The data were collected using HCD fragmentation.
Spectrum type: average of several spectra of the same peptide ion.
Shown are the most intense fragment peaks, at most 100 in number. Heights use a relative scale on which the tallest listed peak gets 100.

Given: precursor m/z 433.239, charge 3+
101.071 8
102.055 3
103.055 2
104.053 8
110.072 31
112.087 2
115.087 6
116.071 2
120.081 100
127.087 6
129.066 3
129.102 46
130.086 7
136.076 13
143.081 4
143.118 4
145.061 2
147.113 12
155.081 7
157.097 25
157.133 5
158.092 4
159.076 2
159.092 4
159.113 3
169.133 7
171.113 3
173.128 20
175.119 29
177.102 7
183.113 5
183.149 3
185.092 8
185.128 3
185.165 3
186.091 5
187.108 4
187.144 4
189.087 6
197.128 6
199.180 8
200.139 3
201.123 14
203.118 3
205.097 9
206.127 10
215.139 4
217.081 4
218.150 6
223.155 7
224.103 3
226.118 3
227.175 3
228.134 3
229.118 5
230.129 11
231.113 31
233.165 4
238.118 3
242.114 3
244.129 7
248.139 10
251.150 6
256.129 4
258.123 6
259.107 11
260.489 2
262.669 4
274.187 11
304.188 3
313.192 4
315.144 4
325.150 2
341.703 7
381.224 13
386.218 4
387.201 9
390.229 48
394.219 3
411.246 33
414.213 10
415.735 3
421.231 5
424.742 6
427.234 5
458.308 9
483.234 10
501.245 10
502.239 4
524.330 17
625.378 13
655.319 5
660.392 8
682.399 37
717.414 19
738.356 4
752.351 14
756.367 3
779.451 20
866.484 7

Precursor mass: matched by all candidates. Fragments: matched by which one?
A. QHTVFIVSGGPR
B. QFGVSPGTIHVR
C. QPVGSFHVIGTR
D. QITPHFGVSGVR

Option B. Matched b and y fragment ions: 2 for A, 13 for B, 4 for C and 2 for D.

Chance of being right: 99%
Fragment assignments:
- 101.071: a1
- 110.072: immonium H
- 112.087: immonium R-NH3
- 120.081: immonium F
- 127.087: internal PG-CO
- 129.102: internal GV-CO
- 155.081: internal PG
- 157.097: internal GV
- 158.092: y1-NH3
- 159.076: internal GT
- 159.113: internal VS-CO
- 175.119: y1
- 177.102: internal FG-CO
- 185.092: internal SP
- 187.108: internal VS
- 187.144: internal TI-CO
- 197.128: internal TI-H2O
- 205.097: internal FG
- 206.127: y3²⁺
- 215.139: internal TI
- 223.155: internal IH-CO
- 224.103: internal SPG-H2O
- 226.118: internal GVS-H2O
- 238.118: internal PGT-H2O
- 242.114: internal SPG
- 244.129: internal GVS
- 248.139: a2
- 251.150: internal IH
- 256.129: internal PGT
- 258.123: b2-H2O
- 259.107: b2-NH3
- 262.669: y4²⁺
- 274.187: y2
- 304.188: y5-H2O²⁺
- 313.192: y5²⁺
- 315.144: b3-H2O
- 341.703: y6²⁺
- 381.224: y7-H2O²⁺
- 390.229: y7²⁺
- 394.219: y3-NH3
- 411.246: y3
- 414.213: b4-H2O
- 424.742: y8-H2O²⁺
- 427.234: parent-H2O³⁺
- 501.245: b5-H2O
- 524.330: y4
- 625.378: y5
- 655.319: b7-H2O
- 682.399: y6
- 756.367: b8-H2O
- 779.451: y7
- 866.484: y8